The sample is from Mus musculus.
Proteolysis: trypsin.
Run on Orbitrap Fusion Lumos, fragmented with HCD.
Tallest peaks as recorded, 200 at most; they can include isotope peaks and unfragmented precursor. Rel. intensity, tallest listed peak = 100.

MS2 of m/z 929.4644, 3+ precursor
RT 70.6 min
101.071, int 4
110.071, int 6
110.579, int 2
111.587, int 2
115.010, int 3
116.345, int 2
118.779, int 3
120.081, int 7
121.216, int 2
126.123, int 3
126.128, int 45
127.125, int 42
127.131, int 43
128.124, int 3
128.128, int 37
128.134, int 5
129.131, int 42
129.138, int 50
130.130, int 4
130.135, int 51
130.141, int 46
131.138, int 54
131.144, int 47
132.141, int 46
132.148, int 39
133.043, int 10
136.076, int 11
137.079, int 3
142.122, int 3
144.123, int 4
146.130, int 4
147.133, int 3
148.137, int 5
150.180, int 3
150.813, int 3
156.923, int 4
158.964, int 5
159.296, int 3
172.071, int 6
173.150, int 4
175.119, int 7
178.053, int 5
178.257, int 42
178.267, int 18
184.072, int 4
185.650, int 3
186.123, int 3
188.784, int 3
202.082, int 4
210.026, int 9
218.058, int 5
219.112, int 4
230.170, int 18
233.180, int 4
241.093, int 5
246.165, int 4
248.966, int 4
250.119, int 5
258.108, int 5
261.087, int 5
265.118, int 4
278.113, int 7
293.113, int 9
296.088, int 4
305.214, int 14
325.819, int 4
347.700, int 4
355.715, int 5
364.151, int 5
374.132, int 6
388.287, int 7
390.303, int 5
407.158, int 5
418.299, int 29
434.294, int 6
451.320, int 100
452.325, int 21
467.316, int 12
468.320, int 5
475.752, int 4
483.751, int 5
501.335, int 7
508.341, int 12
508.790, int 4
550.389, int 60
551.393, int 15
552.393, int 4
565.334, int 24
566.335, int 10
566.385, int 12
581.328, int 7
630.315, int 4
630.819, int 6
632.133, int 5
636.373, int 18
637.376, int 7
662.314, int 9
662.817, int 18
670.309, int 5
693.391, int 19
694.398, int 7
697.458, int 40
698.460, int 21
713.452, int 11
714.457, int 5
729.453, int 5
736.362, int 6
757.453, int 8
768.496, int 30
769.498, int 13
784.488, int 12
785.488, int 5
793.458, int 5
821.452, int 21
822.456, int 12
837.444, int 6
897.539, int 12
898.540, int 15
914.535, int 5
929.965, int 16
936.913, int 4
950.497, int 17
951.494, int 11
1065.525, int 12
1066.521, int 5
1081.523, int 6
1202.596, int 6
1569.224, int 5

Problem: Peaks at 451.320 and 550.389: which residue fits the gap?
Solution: The gap is 99.069, which matches valine (V), residue mass 99.068.

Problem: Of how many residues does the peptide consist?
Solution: 19 residues long.

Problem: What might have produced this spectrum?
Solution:
* (+304.21)-LM(+31.99)AGQEDSNGC(+57.02)INYEAFVK(+304.21): 0.90

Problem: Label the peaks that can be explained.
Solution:
- imm. Q, 101.071
- imm. F, 120.081
- tag reporter, 126.123
- tag reporter, 126.128
- tag reporter, 127.125
- tag reporter, 127.131
- tag reporter, 128.124
- tag reporter, 128.128
- tag reporter, 128.134
- tag reporter, 129.131
- tag reporter, 129.138
- tag reporter, 130.130
- tag reporter, 130.135
- tag reporter, 130.141
- tag reporter, 131.138
- tag reporter, 131.144
- tag reporter, 132.141
- tag reporter, 132.148
- imm. C(cam), 133.043
- imm. Y, 136.076
- imm. Y isotope, 137.079
- tag ion, 305.214
- internal YEA, 364.151
- internal DSNG, 374.132
- a1, 390.303
- internal NYE, 407.158
- b1, 418.299
- y1-NH3, 434.294
- y1, 451.320
- y1 isotope, 452.325
- y2, 550.389
- y2 isotope, 551.393
- y2 2nd isotope, 552.393
- b2, 581.328
- y3, 697.458
- y3 isotope, 698.460
- y4, 768.496
- y4 isotope, 769.498
- b5, 837.444
- y5, 897.539
- b7, 1081.523

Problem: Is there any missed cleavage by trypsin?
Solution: No missed sites.